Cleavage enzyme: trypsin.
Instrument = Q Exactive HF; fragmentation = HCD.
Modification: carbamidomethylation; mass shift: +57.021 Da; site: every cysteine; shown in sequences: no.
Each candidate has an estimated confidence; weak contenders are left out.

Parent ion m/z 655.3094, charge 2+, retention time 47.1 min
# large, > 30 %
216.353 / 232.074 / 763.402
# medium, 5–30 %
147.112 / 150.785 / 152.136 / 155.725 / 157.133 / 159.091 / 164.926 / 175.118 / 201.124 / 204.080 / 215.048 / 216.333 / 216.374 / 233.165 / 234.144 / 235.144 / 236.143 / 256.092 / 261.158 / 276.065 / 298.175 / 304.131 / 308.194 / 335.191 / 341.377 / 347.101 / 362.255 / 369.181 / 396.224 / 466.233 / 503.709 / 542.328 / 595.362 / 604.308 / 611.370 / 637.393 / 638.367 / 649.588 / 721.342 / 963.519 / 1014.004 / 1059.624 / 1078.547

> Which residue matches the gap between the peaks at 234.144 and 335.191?
The gap amounts to 101.047; the matching residue is threonine (T) at residue mass 101.048.

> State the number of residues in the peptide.
The peptide has 12 residues.

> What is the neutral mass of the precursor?
1308.604 Da, calculated as (m/z − 1.00728) × 2.

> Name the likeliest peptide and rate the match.
ACDSLPSIMTSK - high, 99%

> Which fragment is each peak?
[(147.112, "y1"), (204.080, "a2"), (232.074, "b2"), (234.144, "y2"), (298.175, "internal SLP"), (335.191, "y3"), (347.101, "b3"), (466.233, "y4"), (763.402, "y7"), (963.519, "y9"), (1078.547, "y10")]

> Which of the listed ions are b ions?
b2 and b3.

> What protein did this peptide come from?
Plasmalemma vesicle associated protein (PLVAP, Q3ZC85), residues 271 to 282.

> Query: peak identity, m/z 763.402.
You are looking at y7 at m/z 763.402, which corresponds to the last 7 residues (PSIMTSK), charge 1+.

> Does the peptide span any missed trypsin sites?
No.